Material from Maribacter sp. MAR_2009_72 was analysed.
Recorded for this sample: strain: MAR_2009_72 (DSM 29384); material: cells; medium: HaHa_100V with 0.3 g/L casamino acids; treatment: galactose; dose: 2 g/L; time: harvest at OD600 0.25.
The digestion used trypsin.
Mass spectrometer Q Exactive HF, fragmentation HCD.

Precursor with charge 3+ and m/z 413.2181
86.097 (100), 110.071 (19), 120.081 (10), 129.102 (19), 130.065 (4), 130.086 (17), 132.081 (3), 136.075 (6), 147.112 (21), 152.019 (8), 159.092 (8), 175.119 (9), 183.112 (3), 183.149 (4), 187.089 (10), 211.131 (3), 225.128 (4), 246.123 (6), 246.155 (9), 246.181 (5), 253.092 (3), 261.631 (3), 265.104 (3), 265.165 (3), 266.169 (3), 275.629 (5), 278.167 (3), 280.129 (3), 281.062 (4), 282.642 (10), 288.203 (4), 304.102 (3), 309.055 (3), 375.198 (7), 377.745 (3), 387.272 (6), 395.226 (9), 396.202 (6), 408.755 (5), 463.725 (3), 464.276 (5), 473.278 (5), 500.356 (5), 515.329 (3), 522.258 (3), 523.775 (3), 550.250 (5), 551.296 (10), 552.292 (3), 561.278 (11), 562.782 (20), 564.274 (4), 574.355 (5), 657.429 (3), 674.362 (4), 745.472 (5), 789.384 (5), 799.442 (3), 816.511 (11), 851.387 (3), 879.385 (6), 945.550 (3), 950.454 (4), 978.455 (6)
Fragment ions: 175.119 (y1), 246.155 (y2), 375.198 (y3), 561.278 (y4), 674.362 (y5), 789.384 (y6), 463.725 (y7^2+), 225.128 (b4^2+), 564.274 (b5), 282.642 (b5^2+), 183.149 (a2), 86.097 (imm(L/I)), 110.071 (imm(H)), 159.092 (imm(W))
Suggested sequence: PLTHDIWEAR
P(correct): 0.98
Modified residues: none
Formula: C56H84N16O16
Theoretical neutral mass: 1236.6251 Da
Mass error: +5.9 ppm
Explained intensity: 40%
Cleavages seen: 7 of 9
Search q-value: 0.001
Observed mass: 1236.632 Da